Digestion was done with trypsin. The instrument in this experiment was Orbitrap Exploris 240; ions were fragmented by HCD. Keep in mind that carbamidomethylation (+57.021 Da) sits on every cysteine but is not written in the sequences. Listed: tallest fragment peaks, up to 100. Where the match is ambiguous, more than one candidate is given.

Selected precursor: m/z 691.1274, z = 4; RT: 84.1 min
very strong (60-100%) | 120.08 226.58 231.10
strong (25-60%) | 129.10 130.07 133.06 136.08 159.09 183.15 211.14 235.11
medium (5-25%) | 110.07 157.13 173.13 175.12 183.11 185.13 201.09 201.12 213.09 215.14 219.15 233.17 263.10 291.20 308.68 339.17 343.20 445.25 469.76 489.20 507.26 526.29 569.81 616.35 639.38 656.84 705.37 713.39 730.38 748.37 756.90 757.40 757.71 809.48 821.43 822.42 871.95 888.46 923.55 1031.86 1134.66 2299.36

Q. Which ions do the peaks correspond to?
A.
175.12 → y1 +R
616.35 → y6
308.68 → y6(2+)
730.38 → y7 +N
888.46 → y9 +GT
569.81 → y11(2+) +HL
656.84 → y13(2+) +SS
713.39 → y14(2+) +I
756.90 → y15(2+) +S
821.43 → y16(2+) +E
871.95 → y17(2+) +T
211.14 → b2 +IP
526.29 → b5 +SLD
639.38 → b6 +I
809.48 → b8 +LG
748.37 → y15-17(2+)
183.15 → a2
110.07 → imm H
757.40 → y15(2+) isotope

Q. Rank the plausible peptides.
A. IPSLDILGPITESISSHLGTNPSGLSR [99%]

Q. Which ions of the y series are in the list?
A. y1, y6, y7, y9, y11, y13, y14, y15, y16 and y17.

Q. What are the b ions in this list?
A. b2, b5, b6 and b8.

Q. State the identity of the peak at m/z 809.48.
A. That peak, m/z 809.48, is b8: the first 8 residues (IPSLDILG), charge 1+.

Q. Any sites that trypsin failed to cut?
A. Zero.